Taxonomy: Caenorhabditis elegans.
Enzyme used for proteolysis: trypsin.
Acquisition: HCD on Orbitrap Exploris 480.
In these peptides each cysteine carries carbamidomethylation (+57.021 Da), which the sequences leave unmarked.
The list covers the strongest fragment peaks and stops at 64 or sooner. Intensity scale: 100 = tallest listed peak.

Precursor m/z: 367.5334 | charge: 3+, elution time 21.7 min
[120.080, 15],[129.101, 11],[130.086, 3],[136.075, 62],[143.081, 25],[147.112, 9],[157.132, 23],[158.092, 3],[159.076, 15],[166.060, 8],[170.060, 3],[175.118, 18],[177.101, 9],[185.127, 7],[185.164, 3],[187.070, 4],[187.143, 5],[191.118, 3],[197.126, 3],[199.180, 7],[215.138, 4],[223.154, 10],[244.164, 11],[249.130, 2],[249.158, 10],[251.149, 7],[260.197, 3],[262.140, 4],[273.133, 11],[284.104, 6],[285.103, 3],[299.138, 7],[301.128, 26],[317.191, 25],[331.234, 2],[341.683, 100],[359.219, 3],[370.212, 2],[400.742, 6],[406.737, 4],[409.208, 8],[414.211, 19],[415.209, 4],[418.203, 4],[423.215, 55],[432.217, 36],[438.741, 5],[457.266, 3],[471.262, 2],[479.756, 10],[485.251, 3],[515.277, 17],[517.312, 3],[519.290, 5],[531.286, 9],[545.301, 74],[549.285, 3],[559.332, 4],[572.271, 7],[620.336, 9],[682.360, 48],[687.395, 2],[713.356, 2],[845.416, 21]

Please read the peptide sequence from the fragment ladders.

Charge 3+ and m/z 367.5334 put the neutral mass of the precursor at 1099.578 Da.

y series, C-terminal end first, starting from the mass of water plus a proton (19.018):
y1 175.118: +156.100 = R
y3 317.191: +142.073 = perhaps A + A
y4 432.217: +115.026 = D
y5 545.301: +113.084 = L/I
y6 682.360: +137.059 = H
y7 845.416: +163.056 = Y
Between the last y ion and the whole peptide (MH+): 255.17 = tentatively R + V, order unknown

These singly charged ions give only part of the sequence: {255.17}YHLD{142.073}R. Read L as L or I.

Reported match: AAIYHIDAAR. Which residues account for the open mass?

AAI accounts for the 255.17 gap (calc. 255.158).
AA accounts for the 142.073 gap (calc. 142.074).
Calculated mass 1099.577 Da; observed 1099.578 Da.

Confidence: firm, 99%
Fragment ions: 175.118 is y1, 317.191 is y3, 432.217 is y4, 545.301 is y5, 682.360 is y6, 341.683 is y6++, 845.416 is y7, 423.215 is y7++, 479.756 is y8++, 515.277 is y9++, 143.081 is b2, 158.092 is y1-NH3, 414.211 is y4-H2O, 157.132 is int. AI-CO, 159.076 is int. DA-CO, 185.127 is int. AI, 187.070 is int. DA, 223.154 is int. HI-CO, 251.149 is int. HI, 273.133 is int. YH-CO, 301.128 is int. YH, 485.251 is int. AIYH, 136.075 is imm. Y